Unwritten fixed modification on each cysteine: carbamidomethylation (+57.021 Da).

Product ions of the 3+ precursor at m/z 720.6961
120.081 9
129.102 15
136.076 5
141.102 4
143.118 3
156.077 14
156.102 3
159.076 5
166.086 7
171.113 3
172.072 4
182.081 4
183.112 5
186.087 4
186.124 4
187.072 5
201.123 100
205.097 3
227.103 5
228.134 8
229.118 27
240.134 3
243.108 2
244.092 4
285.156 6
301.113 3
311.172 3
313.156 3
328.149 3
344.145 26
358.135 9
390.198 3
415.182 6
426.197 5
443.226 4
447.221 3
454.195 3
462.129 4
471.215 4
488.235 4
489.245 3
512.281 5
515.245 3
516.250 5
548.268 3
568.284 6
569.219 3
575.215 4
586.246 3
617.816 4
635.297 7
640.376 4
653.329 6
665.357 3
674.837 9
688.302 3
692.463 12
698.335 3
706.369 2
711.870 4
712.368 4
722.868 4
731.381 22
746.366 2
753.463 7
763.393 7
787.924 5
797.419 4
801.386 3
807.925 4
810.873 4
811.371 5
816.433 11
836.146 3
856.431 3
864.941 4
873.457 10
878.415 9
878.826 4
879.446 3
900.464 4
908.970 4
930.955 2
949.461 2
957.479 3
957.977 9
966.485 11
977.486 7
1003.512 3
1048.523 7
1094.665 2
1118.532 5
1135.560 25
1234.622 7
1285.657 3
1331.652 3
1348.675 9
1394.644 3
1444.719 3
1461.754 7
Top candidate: DIDANGILNVSAVDKSTGKEN, very strong
Mods: none | Molecular formula: C89H150N26O36 | Precursor mass error: -1.9 ppm | Explained intensity: 68% | From protein: Heat shock cognate 71 kDa protein (HSPA8, P11142) | Residues: 479-499 | Organism: Homo sapiens | Neutral mass: 2159.066 Da | Specificity: one end was not made by the enzyme | Residues the ladder does not order: D1-I2, K19-N21
Marked peaks: 390.198 (y_3), 447.221 (y_4), 548.268 (y_5), 635.297 (y_6), 763.393 (y_7), 878.415 (y_8), 977.486 (y_9), 489.245 (y_9^2+), 1048.523 (y_10), 1135.560 (y_11), 568.284 (y_11^2+), 1234.622 (y_12), 617.816 (y_12^2+), 1348.675 (y_13), 674.837 (y_13^2+), 1461.754 (y_14), 731.381 (y_14^2+), 787.924 (y_15^2+), 816.433 (y_16^2+), 873.457 (y_17^2+), 908.970 (y_18^2+), 966.485 (y_19^2+), 229.118 (b_2), 344.145 (b_3), 415.182 (b_4), 586.246 (b_6), 244.092 (y_2-H2O), 746.366 (y_7-NH3), 516.250 (y_10-NH3^2+), 1118.532 (y_11-NH3), 1331.652 (y_13-NH3), 1444.719 (y_14-NH3), 722.868 (y_14-NH3^2+), 807.925 (y_16-NH3^2+), 864.941 (y_17-NH3^2+), 900.464 (y_18-NH3^2+), 957.479 (y_19-H2O^2+), 957.977 (y_19-NH3^2+), 569.219 (b_6-NH3), 201.123 (a_2), 143.118 (GI-CO internal), 159.076 (SA internal), 171.113 (GI internal), 172.072 (NG internal), 186.087 (AN internal), 186.124 (GK internal), 187.072 (DA internal), 228.134 (LN internal), 243.108 (ANG internal), 285.156 (NGI internal), 301.113 (DAN internal), 358.135 (DANG internal)

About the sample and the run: Sample source (organism): Homo sapiens. The sample: strain: HEK 293T; extract: chymotrypsin digest. The enzyme used for digestion was chymotrypsin. Instrument: Q Exactive, HCD.